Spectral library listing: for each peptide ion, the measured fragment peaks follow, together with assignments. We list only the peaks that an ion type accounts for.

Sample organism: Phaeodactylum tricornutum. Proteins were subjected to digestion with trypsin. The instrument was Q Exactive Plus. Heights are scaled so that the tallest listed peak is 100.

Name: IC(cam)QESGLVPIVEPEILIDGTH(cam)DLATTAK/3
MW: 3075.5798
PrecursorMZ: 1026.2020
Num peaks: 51
211.144 69 internal-PI
218.149 9 y2
227.101 27 internal-EP
229.118 16 internal-VE
246.126 13 a2
258.108 22 internal-QE
258.143 21 internal-SGL
274.122 39 b2
289.095 34 internal-C(cam)Q
310.211 58 internal-LVP
340.185 20 internal-PEI
345.139 12 internal-QES
357.212 10 internal-SGLV
387.187 10 internal-ESGL
402.178 18 b3
418.137 31 internal-C(cam)QE
420.245 11 y4
439.254 89 internal-PIVE
453.268 13 internal-PEIL
491.281 10 y5
505.169 9 internal-C(cam)QES
531.223 11 b4
604.366 12 y6
657.263 10 b6-18
658.255 10 b6-17
665.345 16 internal-PIVEPE
675.272 20 b6
681.378 10 internal-PEILID
719.386 10 y7
760.363 11 a7
788.357 21 b7
876.460 40 y16^2
887.420 17 b8
913.477 16 y8
932.476 11 y17-17^2
940.976 12 y17^2
990.519 11 y18^2
1071.541 56 y10
1095.590 38 y20^2
1096.085 87 y20^2 isotope
1186.567 43 y11
1299.653 31 y12
1412.736 41 y13
1525.807 12 y14
1734.893 13 y16-17
1751.917 84 y16
1752.911 100 y16 isotope
1880.964 18 y17
1980.024 9 y18
2190.137 9 y20
2191.148 19 y20 isotope
Conf.: good
Other candidates: IC(cam)QESGLVPIVEPEILIDGTHD(cam)LATTAK - speculative

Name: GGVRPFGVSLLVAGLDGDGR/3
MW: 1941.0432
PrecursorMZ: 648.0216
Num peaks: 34
143.118 60 internal-VA-28
158.092 11 y1-17
171.112 12 internal-VA
173.128 11 internal-SL-28
175.118 21 y1
185.164 10 internal-LV-28
201.122 16 internal-SL
213.159 9 internal-LV
228.134 7 internal-VAG
229.118 7 internal-LD
232.140 74 y2
242.149 7 internal-AGL
370.217 6 b4
404.187 57 y4
420.228 15 b9-18^2
429.237 12 b9^2
476.771 15 b10-18^2
485.776 9 b10^2
519.214 27 y5
542.315 7 b11^2
632.296 14 y6
671.362 10 b7
689.318 100 y7
742.431 7 a8
760.355 74 y8
770.432 13 b8
829.461 6 a9
839.450 41 b9-18
857.461 40 b9
859.424 42 y9
942.550 21 a10
970.545 71 b10
1055.635 18 a11
1083.631 39 b11
Conf.: firm